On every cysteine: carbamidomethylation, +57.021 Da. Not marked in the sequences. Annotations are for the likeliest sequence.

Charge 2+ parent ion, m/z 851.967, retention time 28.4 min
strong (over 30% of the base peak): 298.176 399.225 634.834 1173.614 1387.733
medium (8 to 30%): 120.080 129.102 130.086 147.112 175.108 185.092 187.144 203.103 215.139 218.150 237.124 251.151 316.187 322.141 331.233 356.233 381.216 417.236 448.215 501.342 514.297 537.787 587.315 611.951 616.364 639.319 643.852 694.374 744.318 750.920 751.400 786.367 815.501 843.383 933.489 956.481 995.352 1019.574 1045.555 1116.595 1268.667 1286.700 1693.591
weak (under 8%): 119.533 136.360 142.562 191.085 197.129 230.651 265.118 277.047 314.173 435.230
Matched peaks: y12 at 1173.614, b4-H2O at 399.225, b3-H2O at 298.176, y14 at 1387.733, y13 at 1286.700, y1 at 147.112, b4 at 417.236, y15++ at 750.920, b2 at 203.103, y2 at 218.150, y11 at 1116.595, y14++ at 694.374, y1-H2O at 129.102, y5 at 501.342, b3 at 316.187, int. TI at 215.139, y13++ at 643.852, y10 at 1045.555, y3 at 331.233, int. TI-CO at 187.144, y12++ at 587.315, b2-H2O at 185.092, y6 at 616.364, y8 at 815.501, y1-NH3 at 130.086, a2 at 175.108, int. TI-H2O at 197.129
Proposed sequence: TTITIGADDAKDAVIAK (prob. 99%)
PTMs: none; Formula: C73H127N19O27; Matched intensity: 62%; Backbone bonds with an ion: 12 of 16; Protein match: Leucine--tRNA ligase (leuS, B0MC69); Organism: Anaerostipes caccae; Stretches of unproven order: A10-K11, A13-V14

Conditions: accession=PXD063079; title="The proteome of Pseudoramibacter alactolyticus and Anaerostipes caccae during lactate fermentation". Species listed for the study: Anaerostipes caccae and Pseudoramibacter alactolyticus. Peptides were produced with trypsin as the protease. Fragmentation by HCD; spectra measured on Q Exactive.